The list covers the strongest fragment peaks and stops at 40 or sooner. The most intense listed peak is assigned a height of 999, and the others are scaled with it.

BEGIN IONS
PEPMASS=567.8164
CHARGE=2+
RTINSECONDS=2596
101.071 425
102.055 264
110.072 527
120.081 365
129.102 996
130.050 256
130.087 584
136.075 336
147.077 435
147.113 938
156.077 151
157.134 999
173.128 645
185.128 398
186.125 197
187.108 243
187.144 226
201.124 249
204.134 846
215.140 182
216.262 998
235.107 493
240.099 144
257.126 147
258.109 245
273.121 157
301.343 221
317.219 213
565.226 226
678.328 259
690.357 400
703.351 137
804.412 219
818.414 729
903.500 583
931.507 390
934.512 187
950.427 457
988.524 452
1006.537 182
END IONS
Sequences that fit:
1. SLGRFEQLGK, probability 99%
PTMs: none | Molecular formula: C50H83N15O15 | Calculated mass: 1133.6193 Da | Precursor error: -0.9 ppm | Share of listed intensity explained: 54% | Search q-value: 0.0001 | Protein match: Fibronectin type III and SPRY domain-containing protein 1 (Fsd1, Q7TPM6) | Residues: 377-386 | Taxon: Mus musculus | Measured neutral mass: 1133.618 Da
Annotated peaks:
m/z 147.113: y1
m/z 204.134: y2
m/z 317.219: y3
m/z 934.512: y8
m/z 201.124: b2
m/z 690.357: b6
m/z 818.414: b7
m/z 931.507: b8
m/z 988.524: b9
m/z 129.102: y1-H2O
m/z 130.087: y1-NH3
m/z 186.125: y2-H2O
m/z 187.108: y2-NH3
m/z 173.128: a2
m/z 903.500: a8
m/z 101.071: Imm-Q
m/z 102.055: Imm-E
m/z 120.081: Imm-F

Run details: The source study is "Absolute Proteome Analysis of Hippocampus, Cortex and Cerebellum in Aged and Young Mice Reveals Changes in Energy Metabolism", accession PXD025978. Species of origin: Mus musculus. Sample details: strain: C57BL/10J; extract: SDS lysate, MED FASP LysC and trypsin digest. Digestion of the proteins employed trypsin. Instrument and fragmentation method: Q Exactive HF, HCD.